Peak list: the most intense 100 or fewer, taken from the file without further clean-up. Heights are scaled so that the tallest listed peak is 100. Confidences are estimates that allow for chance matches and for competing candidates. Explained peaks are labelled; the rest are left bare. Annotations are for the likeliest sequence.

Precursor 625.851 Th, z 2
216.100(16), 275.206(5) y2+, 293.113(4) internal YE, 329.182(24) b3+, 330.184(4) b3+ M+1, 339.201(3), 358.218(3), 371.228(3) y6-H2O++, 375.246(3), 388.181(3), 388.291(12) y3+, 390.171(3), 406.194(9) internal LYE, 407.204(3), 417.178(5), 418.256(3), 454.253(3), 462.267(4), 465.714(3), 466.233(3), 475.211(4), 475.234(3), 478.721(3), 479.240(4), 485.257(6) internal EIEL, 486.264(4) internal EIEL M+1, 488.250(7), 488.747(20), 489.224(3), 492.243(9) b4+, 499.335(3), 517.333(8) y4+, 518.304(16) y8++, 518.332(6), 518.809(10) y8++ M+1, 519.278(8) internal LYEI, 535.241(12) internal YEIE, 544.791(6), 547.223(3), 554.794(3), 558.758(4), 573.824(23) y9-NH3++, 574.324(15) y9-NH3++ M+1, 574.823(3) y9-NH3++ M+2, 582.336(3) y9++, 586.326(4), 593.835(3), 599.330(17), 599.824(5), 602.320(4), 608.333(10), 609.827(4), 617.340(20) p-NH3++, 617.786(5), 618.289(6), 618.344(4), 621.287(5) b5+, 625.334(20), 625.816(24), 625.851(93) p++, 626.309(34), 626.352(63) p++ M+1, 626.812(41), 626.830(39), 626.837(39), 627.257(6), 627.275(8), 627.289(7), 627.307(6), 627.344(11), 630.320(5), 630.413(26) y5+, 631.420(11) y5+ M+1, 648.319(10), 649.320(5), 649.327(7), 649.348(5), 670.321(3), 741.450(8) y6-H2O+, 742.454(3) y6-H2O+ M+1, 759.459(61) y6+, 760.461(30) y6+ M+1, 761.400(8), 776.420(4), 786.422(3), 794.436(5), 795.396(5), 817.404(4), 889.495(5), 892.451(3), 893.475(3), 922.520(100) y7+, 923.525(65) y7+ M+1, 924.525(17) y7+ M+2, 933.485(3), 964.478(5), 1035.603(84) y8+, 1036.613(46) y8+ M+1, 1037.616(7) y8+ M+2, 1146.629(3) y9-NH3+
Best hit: SQLYEIELKK
How sure: 99%
PTMs: none
Molecular formula: C57H95N13O18
Calculated mass: 1249.6918 Da
Share of listed intensity explained: 62%
Bond coverage: 8 of 9
Precursor neutral mass: 1249.687 Da

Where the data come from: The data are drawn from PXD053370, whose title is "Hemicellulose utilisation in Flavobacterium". organism=Flavobacterium sp. F52. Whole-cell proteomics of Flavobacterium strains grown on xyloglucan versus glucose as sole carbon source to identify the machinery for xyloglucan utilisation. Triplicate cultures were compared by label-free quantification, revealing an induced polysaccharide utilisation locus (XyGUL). Conditions of this sample: material: whole cells; medium: minimal A medium with glucose. The enzyme used for digestion was trypsin. The measurements were made on Orbitrap Fusion.